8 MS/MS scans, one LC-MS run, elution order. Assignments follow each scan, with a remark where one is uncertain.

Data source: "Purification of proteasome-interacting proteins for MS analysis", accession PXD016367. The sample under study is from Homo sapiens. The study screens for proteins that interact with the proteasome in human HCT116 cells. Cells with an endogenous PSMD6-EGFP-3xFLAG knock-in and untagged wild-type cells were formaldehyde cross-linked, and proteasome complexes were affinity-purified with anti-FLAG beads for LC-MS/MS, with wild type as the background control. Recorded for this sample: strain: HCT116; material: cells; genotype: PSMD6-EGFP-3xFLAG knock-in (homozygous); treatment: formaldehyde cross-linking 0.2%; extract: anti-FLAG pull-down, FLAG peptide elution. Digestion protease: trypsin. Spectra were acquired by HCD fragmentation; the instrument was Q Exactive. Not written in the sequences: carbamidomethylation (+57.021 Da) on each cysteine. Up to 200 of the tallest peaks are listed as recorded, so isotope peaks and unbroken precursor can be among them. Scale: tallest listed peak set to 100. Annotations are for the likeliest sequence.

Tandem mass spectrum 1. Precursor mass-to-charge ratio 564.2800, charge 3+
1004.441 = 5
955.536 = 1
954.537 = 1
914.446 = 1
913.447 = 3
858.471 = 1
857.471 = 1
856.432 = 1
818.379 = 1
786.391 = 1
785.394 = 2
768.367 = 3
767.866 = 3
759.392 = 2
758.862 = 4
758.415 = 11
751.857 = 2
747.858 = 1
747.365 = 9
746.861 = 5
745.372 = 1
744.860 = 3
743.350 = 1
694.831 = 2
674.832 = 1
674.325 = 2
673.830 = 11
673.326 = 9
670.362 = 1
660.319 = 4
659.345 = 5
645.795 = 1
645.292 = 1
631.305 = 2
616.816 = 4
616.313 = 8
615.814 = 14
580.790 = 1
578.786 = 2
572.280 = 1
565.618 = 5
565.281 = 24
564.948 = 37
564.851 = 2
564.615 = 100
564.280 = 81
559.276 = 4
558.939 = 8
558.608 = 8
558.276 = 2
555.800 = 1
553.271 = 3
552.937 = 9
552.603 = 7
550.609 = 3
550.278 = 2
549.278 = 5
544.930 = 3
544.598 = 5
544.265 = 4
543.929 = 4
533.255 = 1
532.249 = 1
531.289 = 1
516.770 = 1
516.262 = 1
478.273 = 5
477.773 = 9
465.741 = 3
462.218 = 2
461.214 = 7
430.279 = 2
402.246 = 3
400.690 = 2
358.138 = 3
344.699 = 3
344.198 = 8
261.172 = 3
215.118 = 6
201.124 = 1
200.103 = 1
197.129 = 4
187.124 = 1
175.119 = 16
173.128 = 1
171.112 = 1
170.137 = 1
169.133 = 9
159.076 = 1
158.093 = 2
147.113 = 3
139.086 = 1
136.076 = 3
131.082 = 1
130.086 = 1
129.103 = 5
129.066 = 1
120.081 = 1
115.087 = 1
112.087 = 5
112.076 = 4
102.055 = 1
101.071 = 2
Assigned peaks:
175.119	y1 +R
402.246	y3 +VQ
531.289	y4 +E
344.198	y5^2 +R
465.741	y8^2 +GAD
516.262	y9^2 +T
615.814	y11^2 +AQ
673.326	y12^2 +D
746.861	y13^2 +F
461.214	b3 +[Acetyl]-RFD
532.249	b4 +A
818.379	b7 +QTG
1004.441	b9 +AD
645.292	b11^2 +RE
694.831	b12^2 +V
758.862	b13^2 +Q
158.093	y1-NH3
670.362	y5-NH3
785.394	y6-NH3
856.432	y7-NH3
913.447	y8-NH3
743.350	b6-H2O
400.690	b7-H2O^2
558.276	precursor-H2O^3
558.608	precursor-NH3^3
564.280	precursor^3
129.066	internal GA
131.082	internal TG-CO
159.076	internal TG
200.103	internal AQ
101.071	Q immonium
102.055	E immonium
112.087	R-NH3 immonium
120.081	F immonium
344.699	y5^2 13C
462.218	b3 13C
558.939	precursor-NH3^3 13C
559.276	precursor-NH3^3 13C2
564.615	precursor^3 13C
564.948	precursor^3 13C2
565.281	precursor^3 13C3
616.313	y11^2 13C
616.816	y11^2 13C2
645.795	b11^2 13C
673.830	y12^2 13C
747.365	y13^2 13C
786.391	y6-NH3 13C
914.446	y8-NH3 13C
Likeliest peptide: [Acetyl]-RFDAQTGADREVQR
Certainty: 75%

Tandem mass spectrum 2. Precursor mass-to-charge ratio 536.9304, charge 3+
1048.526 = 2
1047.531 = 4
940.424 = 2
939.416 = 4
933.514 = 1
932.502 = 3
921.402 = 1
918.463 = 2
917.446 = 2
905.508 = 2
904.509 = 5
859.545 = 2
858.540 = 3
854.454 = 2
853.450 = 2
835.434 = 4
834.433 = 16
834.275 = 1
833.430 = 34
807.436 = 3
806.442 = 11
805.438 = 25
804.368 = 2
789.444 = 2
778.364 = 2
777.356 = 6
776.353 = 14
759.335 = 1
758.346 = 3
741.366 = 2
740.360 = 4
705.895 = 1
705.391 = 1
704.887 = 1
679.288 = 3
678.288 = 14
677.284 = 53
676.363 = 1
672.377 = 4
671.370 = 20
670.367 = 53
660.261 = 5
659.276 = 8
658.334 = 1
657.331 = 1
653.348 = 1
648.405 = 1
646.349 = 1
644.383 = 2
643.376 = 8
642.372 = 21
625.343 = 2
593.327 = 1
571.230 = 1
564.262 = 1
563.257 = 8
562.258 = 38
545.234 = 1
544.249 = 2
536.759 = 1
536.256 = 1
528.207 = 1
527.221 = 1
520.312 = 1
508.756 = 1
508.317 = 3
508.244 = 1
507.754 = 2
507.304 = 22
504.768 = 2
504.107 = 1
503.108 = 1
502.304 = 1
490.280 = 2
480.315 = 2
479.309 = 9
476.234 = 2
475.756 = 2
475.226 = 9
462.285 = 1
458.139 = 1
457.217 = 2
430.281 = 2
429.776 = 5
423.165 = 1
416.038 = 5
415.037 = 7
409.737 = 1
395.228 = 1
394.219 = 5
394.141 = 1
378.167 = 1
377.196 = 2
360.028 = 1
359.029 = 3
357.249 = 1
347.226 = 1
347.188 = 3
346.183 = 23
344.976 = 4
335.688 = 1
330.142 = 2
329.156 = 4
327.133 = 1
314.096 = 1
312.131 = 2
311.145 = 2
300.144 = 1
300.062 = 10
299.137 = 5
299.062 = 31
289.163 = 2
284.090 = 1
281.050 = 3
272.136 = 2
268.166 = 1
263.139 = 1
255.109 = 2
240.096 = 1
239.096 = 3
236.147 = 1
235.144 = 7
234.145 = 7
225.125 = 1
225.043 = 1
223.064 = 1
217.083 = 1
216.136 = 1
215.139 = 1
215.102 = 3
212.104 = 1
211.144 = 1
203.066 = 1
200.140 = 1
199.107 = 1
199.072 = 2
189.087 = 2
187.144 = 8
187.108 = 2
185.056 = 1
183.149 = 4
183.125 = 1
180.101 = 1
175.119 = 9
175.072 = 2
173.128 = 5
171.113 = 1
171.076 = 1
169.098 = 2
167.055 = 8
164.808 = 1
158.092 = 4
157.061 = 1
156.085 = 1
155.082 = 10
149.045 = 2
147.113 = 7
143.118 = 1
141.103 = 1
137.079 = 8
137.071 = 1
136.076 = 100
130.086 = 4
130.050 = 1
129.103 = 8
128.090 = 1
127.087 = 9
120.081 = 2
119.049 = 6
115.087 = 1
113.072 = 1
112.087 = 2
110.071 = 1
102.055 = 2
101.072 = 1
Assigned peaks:
175.119	y1 +R
289.163	y2 +N
346.183	y3 +G
475.226	y4 +E
562.258	y5 +S
677.284	y6 +D
776.353	y7 +V
939.416	y8 +Y
183.125	b1 +[Delta:H(2)C(2)]-R
394.219	b4 +GPG
507.304	b5 +L
670.367	b6 +Y
335.688	b6^2
833.430	b7 +Y
932.502	b8 +V
1047.531	b9 +D
158.092	y1-NH3
272.136	y2-NH3
329.156	y3-NH3
457.217	y4-H2O
544.249	y5-H2O
545.234	y5-NH3
659.276	y6-H2O
660.261	y6-NH3
330.142	y6-H2O^2
758.346	y7-H2O
921.402	y8-H2O
377.196	b4-NH3
490.280	b5-NH3
479.309	a5
642.372	a6
805.438	a7
904.509	a8
127.087	internal GP-CO
143.118	internal GL-CO
155.082	internal GP
171.113	internal GL
175.072	internal DS-CO
185.056	internal DS-H2O
187.108	internal VD-CO
189.087	internal SE-CO
199.072	internal SE-H2O
203.066	internal DS
212.104	internal GPG
215.102	internal VD
217.083	internal SE
235.144	internal YV-CO
263.139	internal YV
268.166	internal PGL
299.137	internal YY-CO
327.133	internal YY
378.167	internal YVD
102.055	E immonium
112.087	R-NH3 immonium
136.076	Y immonium
128.090	internal GP-CO 13C
137.079	Y immonium 13C
156.085	internal GP 13C
236.147	internal YV-CO 13C
347.188	y3 13C
476.234	y4 13C
480.315	a5 13C
563.257	y5 13C
564.262	y5 13C2
643.376	a6 13C
644.383	a6 13C2
671.370	b6 13C
672.377	b6 13C2
678.288	y6 13C
679.288	y6 13C2
777.356	y7 13C
778.364	y7 13C2
806.442	a7 13C
834.433	b7 13C
835.434	b7 13C2
905.508	a8 13C
940.424	y8 13C
1048.526	b9 13C
Likeliest peptide: [Delta:H(2)C(2)]-RGPGLYYVDSEGNR
Certainty: 80%

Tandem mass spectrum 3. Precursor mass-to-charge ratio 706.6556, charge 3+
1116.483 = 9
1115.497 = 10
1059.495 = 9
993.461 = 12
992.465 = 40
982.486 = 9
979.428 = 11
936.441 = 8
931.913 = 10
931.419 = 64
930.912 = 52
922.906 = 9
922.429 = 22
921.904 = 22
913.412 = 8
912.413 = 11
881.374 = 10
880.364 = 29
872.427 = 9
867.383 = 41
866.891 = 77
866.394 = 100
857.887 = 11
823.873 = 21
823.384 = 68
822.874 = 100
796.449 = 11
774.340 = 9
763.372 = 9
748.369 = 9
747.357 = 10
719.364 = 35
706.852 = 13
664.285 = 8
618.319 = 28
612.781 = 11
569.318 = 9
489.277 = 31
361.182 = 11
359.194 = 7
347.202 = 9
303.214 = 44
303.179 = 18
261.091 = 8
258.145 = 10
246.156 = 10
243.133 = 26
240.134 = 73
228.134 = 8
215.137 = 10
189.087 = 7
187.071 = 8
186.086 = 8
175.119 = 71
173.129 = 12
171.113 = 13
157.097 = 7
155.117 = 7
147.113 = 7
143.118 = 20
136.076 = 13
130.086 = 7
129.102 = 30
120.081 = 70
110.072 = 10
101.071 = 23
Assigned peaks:
175.119	y1 +R
303.214	y2 +K
489.277	y4 +GE
618.319	y5 +E
747.357	y6 +E
992.465	y9 +GST
774.340	y14^2
822.874	y15^2 +P
866.394	y16^2 +S
930.912	y17^2 +E
258.145	b3 +GSL
880.364	b9
979.428	b10 +V
857.887	y16-NH3^2
921.904	y17-H2O^2
240.134	b3-H2O
187.071	internal EG
189.087	internal ST
215.137	internal LE-CO
243.133	internal LE
120.081	F immonium
866.891	y16^2 13C
881.374	b9 13C
931.419	y17^2 13C
931.913	y17^2 13C2
993.461	y9 13C
Likeliest peptide: GSLESPATDVFGSTEEGEKR + a sodium ion in place of a proton (+21.982 Da) (site open)
Certainty: 90%
Organism: Homo sapiens

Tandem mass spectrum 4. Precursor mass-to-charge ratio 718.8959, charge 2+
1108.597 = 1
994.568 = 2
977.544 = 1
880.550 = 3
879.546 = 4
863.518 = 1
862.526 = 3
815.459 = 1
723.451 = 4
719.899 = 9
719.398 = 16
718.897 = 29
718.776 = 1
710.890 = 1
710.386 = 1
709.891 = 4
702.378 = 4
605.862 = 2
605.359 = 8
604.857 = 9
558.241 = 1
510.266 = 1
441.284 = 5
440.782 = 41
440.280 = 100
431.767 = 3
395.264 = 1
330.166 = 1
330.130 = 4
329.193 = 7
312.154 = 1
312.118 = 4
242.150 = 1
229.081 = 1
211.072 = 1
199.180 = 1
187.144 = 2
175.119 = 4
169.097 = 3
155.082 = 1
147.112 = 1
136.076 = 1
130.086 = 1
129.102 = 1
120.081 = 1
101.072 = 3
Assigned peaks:
175.119	y1 +R
329.193	y3 +PG
879.546	y8
440.280	y8^2
994.568	y9 +D
604.857	y11^2 +TL
229.081	b2 +[Acetyl]-AD
330.130	b3 +T
558.241	b5 +LD
1108.597	b10
862.526	y8-NH3
431.767	y8-NH3^2
977.544	y9-NH3
211.072	b2-H2O
312.118	b3-H2O
709.891	precursor-H2O^2
718.897	precursor^2
155.082	internal PG
169.097	internal PA
312.154	internal DTL-H2O
330.166	internal DTL
395.264	internal PALL
440.782	y8^2 13C
441.284	y8^2 13C2
605.359	y11^2 13C
605.862	y11^2 13C2
710.386	precursor-H2O^2 13C
710.890	precursor-H2O^2 13C2
719.398	precursor^2 13C
719.899	precursor^2 13C2
880.550	y8 13C
Likeliest peptide: [Acetyl]-ADTLDPALLRPGR
Certainty: 85%
Molecular formula: C62H105N19O20
Organism: Homo sapiens

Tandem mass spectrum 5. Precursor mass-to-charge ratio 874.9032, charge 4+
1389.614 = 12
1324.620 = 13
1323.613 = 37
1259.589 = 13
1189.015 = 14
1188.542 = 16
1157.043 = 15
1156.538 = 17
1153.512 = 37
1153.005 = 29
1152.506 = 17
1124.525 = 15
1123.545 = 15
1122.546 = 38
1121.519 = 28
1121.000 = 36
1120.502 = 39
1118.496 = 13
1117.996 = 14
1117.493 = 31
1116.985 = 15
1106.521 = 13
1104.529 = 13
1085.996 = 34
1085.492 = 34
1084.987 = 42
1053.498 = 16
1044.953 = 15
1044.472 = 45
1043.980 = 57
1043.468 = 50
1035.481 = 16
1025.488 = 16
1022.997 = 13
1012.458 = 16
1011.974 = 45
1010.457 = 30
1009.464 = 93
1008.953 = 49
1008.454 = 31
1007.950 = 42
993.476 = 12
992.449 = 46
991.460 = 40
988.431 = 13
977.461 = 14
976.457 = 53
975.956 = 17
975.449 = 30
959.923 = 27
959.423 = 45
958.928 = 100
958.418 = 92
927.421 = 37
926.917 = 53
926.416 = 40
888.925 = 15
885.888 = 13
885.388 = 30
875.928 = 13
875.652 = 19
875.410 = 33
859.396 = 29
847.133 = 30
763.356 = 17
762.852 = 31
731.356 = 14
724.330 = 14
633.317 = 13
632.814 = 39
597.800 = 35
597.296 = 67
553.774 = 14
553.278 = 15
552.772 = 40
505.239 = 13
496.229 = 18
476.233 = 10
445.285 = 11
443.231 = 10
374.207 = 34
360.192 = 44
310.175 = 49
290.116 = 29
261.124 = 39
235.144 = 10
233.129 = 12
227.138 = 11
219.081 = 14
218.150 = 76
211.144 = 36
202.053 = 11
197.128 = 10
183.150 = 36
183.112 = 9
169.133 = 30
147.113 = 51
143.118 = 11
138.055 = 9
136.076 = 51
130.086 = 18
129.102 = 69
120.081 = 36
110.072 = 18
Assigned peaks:
147.113	y1 +K
218.150	y2 +A
476.233	y4 +EE
762.852	y12^2
958.418	y15^2 +FED
1007.950	y16^2 +V
1043.468	y17^2 +A
211.144	b2 +LP
374.207	b3 +Y
993.476	b10
1124.525	b21^2
1117.493	b30^3
129.102	y1-H2O
130.086	y1-NH3
926.416	y15-CH4SO^2
975.956	y16-CH4SO^2
975.449	b10-H2O
183.150	a2
290.116	internal TMG
360.192	internal PYV
120.081	F immonium
136.076	Y immonium
763.356	y12^2 13C
926.917	y15-CH4SO^2 13C
927.421	y15-CH4SO^2 13C2
958.928	y15^2 13C
959.423	y15^2 13C2
959.923	y15^2 13C3
1008.454	y16^2 13C
1008.953	y16^2 13C2
Likeliest peptide: LPYVTMGSGSLAAM[Dioxidation]AVFEDKFRPDM[Oxidation]EEEEAK
Certainty: 35%

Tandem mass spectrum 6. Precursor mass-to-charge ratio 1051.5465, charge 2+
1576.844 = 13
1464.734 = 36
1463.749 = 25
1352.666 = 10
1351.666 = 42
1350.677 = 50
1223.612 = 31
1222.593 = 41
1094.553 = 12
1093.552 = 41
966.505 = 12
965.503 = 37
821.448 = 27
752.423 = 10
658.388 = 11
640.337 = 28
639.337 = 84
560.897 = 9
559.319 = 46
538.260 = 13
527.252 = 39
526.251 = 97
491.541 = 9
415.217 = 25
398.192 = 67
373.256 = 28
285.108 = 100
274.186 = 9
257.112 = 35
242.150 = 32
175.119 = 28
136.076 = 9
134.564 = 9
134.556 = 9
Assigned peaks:
175.119	y1 +R
274.186	y2 +V
373.256	y3 +V
559.319	y5 +GE
658.388	y6 +V
821.448	y7 +Y
965.503	y9 +GS
1093.552	y10 +Q
1350.677	y12 +QE
1463.749	y13 +L
1576.844	y14 +L
285.108	b2 +[Delta:H(2)C(2)]-EE
398.192	b3 +L
526.251	b4 +Q
639.337	b5 +L
752.423	b6 +L
257.112	a2
242.150	internal LQ
136.076	Y immonium
527.252	b4 13C
640.337	b5 13C
966.505	y9 13C
1094.553	y10 13C
Likeliest peptide: [Delta:H(2)C(2)]-EELQLLQEQGSYVGEVVR
Certainty: 90%
Organism: Homo sapiens

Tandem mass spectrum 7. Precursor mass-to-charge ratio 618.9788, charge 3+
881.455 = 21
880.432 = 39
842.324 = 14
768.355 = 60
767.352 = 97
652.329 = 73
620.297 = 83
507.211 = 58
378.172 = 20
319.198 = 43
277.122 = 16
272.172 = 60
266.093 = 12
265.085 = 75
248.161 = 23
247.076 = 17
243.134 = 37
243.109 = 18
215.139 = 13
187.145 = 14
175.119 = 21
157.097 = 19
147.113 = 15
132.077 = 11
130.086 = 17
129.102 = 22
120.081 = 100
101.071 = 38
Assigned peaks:
147.113	y1 +K
248.161	y2 +T
319.198	y3 +A
652.329	y6 +GFE
767.352	y7 +D
880.432	y8 +L
265.085	b2 +TM[Dioxidation]
378.172	b3 +L
507.211	b4 +E
129.102	y1-H2O
130.086	y1-NH3
247.076	b2-H2O
215.139	internal LE-CO
243.109	internal NQ
243.134	internal LE
277.122	internal M[Dioxidation]L
101.071	Q immonium
120.081	F immonium
768.355	y7 13C
Likeliest peptide: TM[Dioxidation]LELLNQLDGFEATK
Certainty: 90%
Molecular formula: C80H131N19O29S
Organism: Homo sapiens

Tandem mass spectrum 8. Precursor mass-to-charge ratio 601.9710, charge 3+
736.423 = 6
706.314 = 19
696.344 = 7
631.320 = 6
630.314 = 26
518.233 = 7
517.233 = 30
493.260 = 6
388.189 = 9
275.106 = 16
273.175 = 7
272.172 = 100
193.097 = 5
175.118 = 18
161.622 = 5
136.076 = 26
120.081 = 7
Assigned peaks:
175.118	y1 +R
272.172	y2 +P
706.314	y6
275.106	b2 +[Acetyl]-TM
388.189	b3 +L
517.233	b4 +E
630.314	b5 +L
120.081	F immonium
273.175	y2 13C
518.233	b4 13C
631.320	b5 13C
Likeliest peptide: [Acetyl]-TMLELINQLDGFDPR
Certainty: 85%
Molecular formula: C79H126N20O26S
Organism: Homo sapiens